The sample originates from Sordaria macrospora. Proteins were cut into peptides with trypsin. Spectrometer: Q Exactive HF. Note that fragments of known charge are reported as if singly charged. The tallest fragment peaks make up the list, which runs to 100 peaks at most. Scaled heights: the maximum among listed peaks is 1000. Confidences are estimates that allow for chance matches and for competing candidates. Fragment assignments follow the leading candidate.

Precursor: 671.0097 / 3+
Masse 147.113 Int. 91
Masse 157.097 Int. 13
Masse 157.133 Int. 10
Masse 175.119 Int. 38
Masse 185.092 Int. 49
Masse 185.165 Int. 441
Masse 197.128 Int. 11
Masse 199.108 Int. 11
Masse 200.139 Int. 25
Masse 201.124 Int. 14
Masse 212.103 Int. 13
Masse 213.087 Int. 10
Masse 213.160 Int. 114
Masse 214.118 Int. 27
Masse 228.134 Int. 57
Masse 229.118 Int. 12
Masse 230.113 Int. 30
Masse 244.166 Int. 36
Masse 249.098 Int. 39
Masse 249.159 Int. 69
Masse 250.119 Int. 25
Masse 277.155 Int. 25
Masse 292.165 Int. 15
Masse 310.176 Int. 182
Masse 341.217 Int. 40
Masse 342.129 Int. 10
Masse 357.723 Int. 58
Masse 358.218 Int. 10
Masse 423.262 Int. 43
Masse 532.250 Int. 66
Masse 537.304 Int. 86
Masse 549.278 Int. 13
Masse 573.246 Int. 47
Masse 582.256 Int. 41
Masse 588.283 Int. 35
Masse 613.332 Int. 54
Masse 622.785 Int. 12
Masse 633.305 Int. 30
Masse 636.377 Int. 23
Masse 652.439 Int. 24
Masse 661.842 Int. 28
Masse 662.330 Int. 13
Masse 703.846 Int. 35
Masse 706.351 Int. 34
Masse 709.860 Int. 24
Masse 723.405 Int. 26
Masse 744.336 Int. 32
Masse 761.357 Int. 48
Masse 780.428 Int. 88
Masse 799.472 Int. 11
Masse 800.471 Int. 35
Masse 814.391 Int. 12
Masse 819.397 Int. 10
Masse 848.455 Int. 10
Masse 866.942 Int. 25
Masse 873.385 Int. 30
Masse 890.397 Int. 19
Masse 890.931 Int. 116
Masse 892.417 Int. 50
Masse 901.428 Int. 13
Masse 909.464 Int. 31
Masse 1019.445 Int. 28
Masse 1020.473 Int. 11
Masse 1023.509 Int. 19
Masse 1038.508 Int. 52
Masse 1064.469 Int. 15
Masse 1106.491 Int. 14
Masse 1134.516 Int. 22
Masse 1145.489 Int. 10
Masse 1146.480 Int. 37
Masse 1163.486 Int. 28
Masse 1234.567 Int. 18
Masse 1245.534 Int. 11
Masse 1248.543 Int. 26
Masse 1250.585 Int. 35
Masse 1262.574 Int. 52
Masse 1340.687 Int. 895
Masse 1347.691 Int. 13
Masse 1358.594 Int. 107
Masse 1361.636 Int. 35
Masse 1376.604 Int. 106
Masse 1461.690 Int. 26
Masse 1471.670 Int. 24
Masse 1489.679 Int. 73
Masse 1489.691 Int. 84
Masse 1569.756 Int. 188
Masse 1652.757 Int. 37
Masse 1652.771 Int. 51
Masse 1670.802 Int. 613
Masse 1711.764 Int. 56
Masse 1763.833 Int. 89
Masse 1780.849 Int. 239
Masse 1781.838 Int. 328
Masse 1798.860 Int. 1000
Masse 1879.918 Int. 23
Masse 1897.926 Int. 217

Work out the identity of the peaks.
147.113 y1 +K, 310.176 y2 +Y, 423.262 y3 +L, 537.304 y4 +N, 636.377 y5 +V, 723.405 y6 +S, 780.428 y7 +G, 909.464 y8 +E, 1038.508 y9 +E, 1250.585 y11 +PD, 703.846 y12++ +R, 1569.756 y13 +Y, 1670.802 y14 +T, 1798.860 y15 +Q, 1897.926 y16 +V, 213.160 b2 +LV, 341.217 b3 +Q, 292.165 y2-H2O, 1652.771 y14-H2O, 1780.849 y15-H2O, 1781.838 y15-NH3, 890.931 y15-H2O++, 1879.918 y16-H2O, 185.165 a2, 185.092 int. PD-CO, 200.139 int. VQ-CO, 212.103 int. QT-H2O, 213.087 int. PD, 214.118 int. VN, 228.134 int. VQ, 230.113 int. QT, 249.159 int. LY-CO, 277.155 int. LY, 342.129 int. PDE, 532.250 int. YRPD, 549.278 int. QTYR

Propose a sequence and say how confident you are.
1. LVQTYRPDEEGSVNLYK [near certain]